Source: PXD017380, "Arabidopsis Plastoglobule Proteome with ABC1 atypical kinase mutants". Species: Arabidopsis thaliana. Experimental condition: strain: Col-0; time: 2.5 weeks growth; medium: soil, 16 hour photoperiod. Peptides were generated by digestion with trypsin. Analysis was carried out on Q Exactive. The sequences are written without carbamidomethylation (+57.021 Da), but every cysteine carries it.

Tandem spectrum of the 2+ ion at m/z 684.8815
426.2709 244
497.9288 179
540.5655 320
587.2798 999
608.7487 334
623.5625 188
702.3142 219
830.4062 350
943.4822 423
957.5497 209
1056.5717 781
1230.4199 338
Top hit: NVVLIKDPEDAR
Confidence: good
PTMs: none | Molecular formula: C59H101N17O20 | Calculated monoisotopic mass: 1367.7409 Da | Precursor mass error: +5.5 ppm | Intensity explained: 66% | Backbone bonds with an ion: 5 of 11 | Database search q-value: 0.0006 | Residues the ladder does not order: N1-V3, P8-R12
Assigned peaks: 426.27 b4, 587.28 y5, 702.31 y6, 830.41 y7, 943.48 y8, 1056.57 y9